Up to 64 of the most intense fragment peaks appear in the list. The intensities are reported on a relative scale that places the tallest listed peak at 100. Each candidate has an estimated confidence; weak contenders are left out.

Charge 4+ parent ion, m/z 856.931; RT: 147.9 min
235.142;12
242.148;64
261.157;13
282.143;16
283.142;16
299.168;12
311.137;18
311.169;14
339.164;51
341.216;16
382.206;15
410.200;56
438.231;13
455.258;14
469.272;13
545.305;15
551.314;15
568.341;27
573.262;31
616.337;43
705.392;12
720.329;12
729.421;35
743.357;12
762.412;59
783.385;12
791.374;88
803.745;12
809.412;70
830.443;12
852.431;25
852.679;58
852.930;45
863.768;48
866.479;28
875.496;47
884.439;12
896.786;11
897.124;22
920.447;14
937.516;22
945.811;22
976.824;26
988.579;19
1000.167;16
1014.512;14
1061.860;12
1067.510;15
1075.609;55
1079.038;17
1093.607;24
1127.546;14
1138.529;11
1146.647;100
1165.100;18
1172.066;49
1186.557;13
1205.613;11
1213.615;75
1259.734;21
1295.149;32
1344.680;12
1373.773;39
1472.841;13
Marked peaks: 242.148 b2, 282.143 b3-NH3, 283.142 internal YF-CO, 299.168 b3, 311.137 internal YF, 339.164 b4-NH3, 341.216 internal IGVA, 410.200 b5-NH3, 545.305 y5, 573.262 b6-NH3, 616.337 y6, 720.329 b7-NH3, 729.421 y7, 809.412 y23^3, 852.431 precursor-H2O^4, 852.679 precursor-NH3^4, 852.930 precursor-NH3^4 M+1, 863.768 y24^3, 866.479 y8, 896.786 y25^3, 897.124 y25^3 M+1, 937.516 y9, 945.811 y26^3, 1000.167 y27^3, 1061.860 y30^3, 1093.607 y11, 1165.100 y22^2, 1186.557 b22-NH3^2, 1213.615 y23^2, 1295.149 y24^2, 1344.680 y25^2
Sequence: QLGGAYFVYPGASHNRFEHSIGVAHLAGELAR
Estimated confidence: very likely, 90%
Modified residues: none
Formula: C155H230N46O43
Matched intensity: 53%
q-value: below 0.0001
Neutral mass: 3423.695 Da
Stretches of unproven order: Q1-L2, G4-A5, G11-I21, G22-V23, G28-R32

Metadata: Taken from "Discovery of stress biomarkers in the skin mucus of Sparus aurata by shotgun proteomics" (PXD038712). Taxonomy: Sparus aurata. Experimental condition: material: skin mucus; treatment: hypoxia. Protein cleavage by trypsin. The measurements were made on Q Exactive.